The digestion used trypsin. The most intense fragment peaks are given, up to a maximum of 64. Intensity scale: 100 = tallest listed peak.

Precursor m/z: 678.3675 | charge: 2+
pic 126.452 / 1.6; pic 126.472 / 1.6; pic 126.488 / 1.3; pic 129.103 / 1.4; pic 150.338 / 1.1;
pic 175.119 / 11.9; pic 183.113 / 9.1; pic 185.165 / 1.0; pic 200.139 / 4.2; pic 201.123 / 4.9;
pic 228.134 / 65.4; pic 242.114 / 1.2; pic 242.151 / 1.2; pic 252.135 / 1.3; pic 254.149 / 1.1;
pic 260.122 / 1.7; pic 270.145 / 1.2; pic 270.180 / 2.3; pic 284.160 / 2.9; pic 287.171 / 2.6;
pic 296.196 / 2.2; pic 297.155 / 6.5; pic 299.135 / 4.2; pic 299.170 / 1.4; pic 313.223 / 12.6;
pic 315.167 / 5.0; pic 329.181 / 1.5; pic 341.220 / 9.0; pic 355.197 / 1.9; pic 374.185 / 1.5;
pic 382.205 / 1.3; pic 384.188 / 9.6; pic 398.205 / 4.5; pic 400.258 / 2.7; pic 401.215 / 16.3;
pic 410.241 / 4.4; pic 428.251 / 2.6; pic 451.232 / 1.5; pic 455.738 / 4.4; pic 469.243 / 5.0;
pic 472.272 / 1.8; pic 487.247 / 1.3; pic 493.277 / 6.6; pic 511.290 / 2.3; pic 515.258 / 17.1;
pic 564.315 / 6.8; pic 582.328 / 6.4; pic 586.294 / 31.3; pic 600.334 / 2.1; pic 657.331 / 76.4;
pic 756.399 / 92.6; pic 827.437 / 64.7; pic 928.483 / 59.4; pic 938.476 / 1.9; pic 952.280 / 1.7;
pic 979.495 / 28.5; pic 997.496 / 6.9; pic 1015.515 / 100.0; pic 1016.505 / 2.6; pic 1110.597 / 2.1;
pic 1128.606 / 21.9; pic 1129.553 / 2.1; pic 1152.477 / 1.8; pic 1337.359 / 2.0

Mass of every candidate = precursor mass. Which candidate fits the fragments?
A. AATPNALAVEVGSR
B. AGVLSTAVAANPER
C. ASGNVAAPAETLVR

Answer: B, AGVLSTAVAANPER. Matched b and y ions by option: 2 for A, 14 for B and 1 for C.

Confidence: 0.99
Identified fragments: 175.119 y1; 183.113 internal LS-H2O; 200.139 a3; 201.123 internal LS; 228.134 b3; 242.114 internal STA-H2O; 242.151 internal AVA; 260.122 internal STA; 270.180 internal GVL; 313.223 a4; 341.220 b4; 384.188 y3-NH3; 400.258 a5; 401.215 y3; 410.241 b5-H2O; 428.251 b5; 455.738 y9-H2O++; 511.290 b6-H2O; 515.258 y4; 582.328 b7-H2O; 586.294 y5; 600.334 b7; 657.331 y6; 756.399 y7; 827.437 y8; 928.483 y9; 1015.515 y10; 1110.597 y11-H2O; 1128.606 y11